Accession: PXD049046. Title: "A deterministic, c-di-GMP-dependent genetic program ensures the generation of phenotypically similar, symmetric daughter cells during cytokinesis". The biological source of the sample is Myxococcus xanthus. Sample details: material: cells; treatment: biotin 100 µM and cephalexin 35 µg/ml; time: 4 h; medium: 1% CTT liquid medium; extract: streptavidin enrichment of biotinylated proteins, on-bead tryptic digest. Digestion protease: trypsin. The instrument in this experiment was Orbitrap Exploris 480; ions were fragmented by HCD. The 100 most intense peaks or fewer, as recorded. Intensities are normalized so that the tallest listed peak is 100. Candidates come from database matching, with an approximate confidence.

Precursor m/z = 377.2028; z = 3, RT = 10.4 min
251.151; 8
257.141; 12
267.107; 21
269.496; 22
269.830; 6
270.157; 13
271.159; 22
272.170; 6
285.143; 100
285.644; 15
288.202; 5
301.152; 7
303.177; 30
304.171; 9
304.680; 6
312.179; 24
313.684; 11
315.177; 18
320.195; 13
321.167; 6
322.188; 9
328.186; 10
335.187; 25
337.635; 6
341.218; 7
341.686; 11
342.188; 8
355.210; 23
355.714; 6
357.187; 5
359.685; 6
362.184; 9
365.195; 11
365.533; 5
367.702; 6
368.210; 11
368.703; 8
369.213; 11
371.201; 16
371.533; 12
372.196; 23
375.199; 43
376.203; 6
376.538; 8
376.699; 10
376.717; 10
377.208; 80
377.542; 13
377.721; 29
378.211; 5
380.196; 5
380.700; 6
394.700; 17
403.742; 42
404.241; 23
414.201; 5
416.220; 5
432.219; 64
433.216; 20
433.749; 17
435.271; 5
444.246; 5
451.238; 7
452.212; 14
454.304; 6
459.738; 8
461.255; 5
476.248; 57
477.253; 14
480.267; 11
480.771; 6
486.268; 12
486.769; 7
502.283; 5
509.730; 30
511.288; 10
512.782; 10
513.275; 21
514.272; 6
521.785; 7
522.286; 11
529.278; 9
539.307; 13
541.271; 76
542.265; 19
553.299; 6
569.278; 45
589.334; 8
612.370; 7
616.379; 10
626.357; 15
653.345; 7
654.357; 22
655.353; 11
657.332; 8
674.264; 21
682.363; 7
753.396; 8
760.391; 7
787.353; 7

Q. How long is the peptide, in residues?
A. The peptide has 10 residues.

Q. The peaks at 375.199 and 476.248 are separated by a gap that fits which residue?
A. Observed 101.049, residue mass 101.048, matched to threonine (T).

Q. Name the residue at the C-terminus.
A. The residue is arginine (R).

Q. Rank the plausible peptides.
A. SARPELTEAR 0.99

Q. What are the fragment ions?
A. 315.18 b3, 357.19 y3-H2O, 359.69 y6²⁺, 371.20 precursor-H2O³⁺, 371.53 precursor-H2O³⁺ iso1, 375.20 y3, 376.20 y3 iso1, 476.25 y4, 477.25 y4 iso1, 486.27 y8²⁺, 486.77 y8²⁺ iso1, 512.78 y9-H2O²⁺, 513.28 y9-NH3²⁺, 521.79 y9²⁺, 541.27 b5, 589.33 y5, 654.36 b6
Probable second peptide in the scan: EHIAIHEAGR (3+), giving 267.11 b2, 303.18 y3, 380.20 b3, 432.22 y4, 569.28 y5, 682.36 y6, 753.40 y7